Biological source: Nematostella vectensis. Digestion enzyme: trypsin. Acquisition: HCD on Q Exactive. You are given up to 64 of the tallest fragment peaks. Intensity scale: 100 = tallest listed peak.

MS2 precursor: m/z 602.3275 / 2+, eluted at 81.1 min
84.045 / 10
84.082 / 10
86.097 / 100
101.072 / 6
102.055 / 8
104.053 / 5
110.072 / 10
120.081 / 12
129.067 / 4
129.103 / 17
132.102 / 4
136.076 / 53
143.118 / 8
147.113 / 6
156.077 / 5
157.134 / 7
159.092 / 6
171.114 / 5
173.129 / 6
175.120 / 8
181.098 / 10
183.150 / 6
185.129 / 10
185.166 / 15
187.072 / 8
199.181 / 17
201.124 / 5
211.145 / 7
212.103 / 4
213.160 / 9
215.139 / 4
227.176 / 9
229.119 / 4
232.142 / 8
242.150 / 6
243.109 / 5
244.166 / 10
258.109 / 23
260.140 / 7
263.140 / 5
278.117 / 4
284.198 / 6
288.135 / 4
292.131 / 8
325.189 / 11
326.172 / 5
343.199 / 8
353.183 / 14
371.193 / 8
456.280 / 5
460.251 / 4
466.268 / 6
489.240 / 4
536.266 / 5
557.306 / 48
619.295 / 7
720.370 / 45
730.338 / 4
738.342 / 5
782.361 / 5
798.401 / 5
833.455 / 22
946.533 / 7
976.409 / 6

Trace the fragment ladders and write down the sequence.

The precursor is at m/z 602.3275, its charge is 2+, and its neutral mass is 1202.640 Da.

Stepping through the y ions from the C-terminus, beginning from water plus a proton (19.018):
y1 175.120: +156.102 = R
y2 232.142: +57.022 = G
y4 460.251: +228.109 = possibly D + L/I, or E + V, or M + P (order not shown)
y5 557.306: +97.055 = P
y6 720.370: +163.064 = Y
y7 833.455: +113.085 = L/I
y8 946.533: +113.078 = L/I
Beyond the last y ion, up to the whole peptide (MH+): 257.11 = possibly A + W, or E + Q (order not shown)

In the b series, reading runs from the N-terminus and begins at a proton (1.007):
b 187.072: +186.065 = possibly W, or A + D, or E + G (order not shown)
b 258.109: +71.037 = A
b 371.193: +113.084 = L/I

Reading, N- to C-terminus: {186.065}ALLYP{228.109}GR (unresolved stretches are given as masses). I and L are not distinguished.

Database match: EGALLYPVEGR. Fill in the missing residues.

186.065 = EG (calculated 186.064)
228.109 = VE (calculated 228.111)
Total: 1202.630 Da calculated, 1202.640 Da from the precursor.

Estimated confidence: 99%
Explained peaks: 86.10 (imm. L/I); 136.08 (imm. Y); 557.31 (y_5); 720.37 (y_6); 258.11 (b_3); 833.46 (y_7); 199.18 (int(LL-28)); 353.18 (b_4-18); 84.05 (imm. E-18); 185.13 (int(AL)); 227.18 (int(LL)); 175.12 (y_1); 187.07 (b_2); 343.20 (a_4); 371.19 (b_4); 232.14 (y_2); 102.06 (a_1); 946.53 (y_8); 157.13 (int(AL-28)); 101.07 (int(GA-28)); 242.15 (int(GAL)); 466.27 (b_5-18); 326.17 (int(PVE)); 201.12 (int(VE-28)); 129.07 (int(GA)); 229.12 (int(VE)); 460.25 (y_4)